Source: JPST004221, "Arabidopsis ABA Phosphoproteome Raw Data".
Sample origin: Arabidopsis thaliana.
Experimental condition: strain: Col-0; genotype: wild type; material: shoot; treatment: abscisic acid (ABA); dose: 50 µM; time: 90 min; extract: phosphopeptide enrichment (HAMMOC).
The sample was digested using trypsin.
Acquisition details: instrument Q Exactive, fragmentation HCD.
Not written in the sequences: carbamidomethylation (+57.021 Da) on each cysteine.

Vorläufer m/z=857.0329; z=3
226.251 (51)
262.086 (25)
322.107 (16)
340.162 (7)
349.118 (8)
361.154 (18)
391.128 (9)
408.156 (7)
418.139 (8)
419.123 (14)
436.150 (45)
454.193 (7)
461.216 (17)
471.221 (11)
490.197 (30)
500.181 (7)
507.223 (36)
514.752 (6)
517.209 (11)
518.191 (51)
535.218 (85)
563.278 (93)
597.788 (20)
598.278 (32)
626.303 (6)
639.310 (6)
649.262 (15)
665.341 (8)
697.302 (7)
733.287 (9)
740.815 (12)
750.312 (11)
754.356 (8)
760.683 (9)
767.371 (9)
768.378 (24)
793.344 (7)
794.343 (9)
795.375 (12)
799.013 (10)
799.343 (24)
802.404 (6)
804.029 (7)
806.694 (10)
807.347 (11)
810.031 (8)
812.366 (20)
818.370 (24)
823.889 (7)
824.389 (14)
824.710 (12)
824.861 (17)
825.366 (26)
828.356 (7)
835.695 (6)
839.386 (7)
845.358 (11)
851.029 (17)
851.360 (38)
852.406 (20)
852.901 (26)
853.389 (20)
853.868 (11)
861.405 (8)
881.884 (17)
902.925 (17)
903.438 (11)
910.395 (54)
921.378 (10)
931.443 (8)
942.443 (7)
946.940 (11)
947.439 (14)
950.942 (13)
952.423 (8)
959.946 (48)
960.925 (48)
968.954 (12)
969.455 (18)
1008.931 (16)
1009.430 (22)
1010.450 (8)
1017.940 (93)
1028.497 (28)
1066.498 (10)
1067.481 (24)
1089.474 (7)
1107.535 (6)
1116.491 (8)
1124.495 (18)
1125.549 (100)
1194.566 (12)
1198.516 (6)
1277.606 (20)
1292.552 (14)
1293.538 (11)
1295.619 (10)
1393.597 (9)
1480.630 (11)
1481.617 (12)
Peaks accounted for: 1125.549 y(10), 563.278 y(10)^2+, 1017.940 y(20)^2+, 535.218 b(5), 910.395 y(18)^2+, 518.191 b(5)-NH3, 960.925 y(19)^2+, 436.150 b(4), 851.360 precursor-NH3^3+, 507.223 a(5), 598.278 y(5), 1028.497 y(9), 825.366 y(15)^2+ M+1, 262.086 internal-M(ox)N, 1067.481 y(21)^2+, 768.378 y(7), 799.343 y(23)^3+ M+1, 1009.430 y(20)-NH3^2+, 597.788 y(11)-H3PO4^2+, 1124.495 y(22)^2+, 969.455 y(20)-H3PO4^2+ M+1, 361.154 internal-M(ox)NV, 461.216 y(4), 851.029 precursor-H2O^3+, 824.861 y(15)^2+, 881.884 y(17)^2+, 322.107 b(3), 1008.931 y(20)-H2O^2+, 649.262 b(6), 1292.552 y(11), 419.123 b(4)-NH3, 740.815 y(13)^2+, 968.954 y(20)-H3PO4^2+, 1194.566 y(11)-H3PO4, 471.221 b(5)-CH4SO, 1480.630 y(13), 517.209 b(5)-H2O, 750.312 b(7), 921.378 b(10), 799.013 y(23)^3+, 1295.619 y(12)-H3PO4, 733.287 b(7)-NH3, 1393.597 y(12), 665.341 internal-PPYGIH, 931.443 y(8), 861.405 y(18)-H3PO4^2+, 349.118 internal-SM(ox)N, 418.139 b(4)-H2O, 408.156 a(4), 1089.474 b(12), 697.302 y(12)^2+, 835.695 precursor-CH4SO^3+, 1107.535 y(10)-H2O, 514.752 y(9)^2+
Best candidate: SSM(ox)NVNTGGGPASTS(ph)PPYGIHHASF
Assignment confidence: near certain
PTMs: oxidation on M3 and phosphorylation on S15 | Chemical formula: C106H158N31O40PS | Calculated mass: 2568.0741 Da | Precursor mass error: +1.1 ppm | Share of listed intensity explained: 68% | Bonds covered: 17 of 24 | Neutral mass: 2568.077 Da | Stretches of unproven order: P11-A12, G19-I20, H22-F25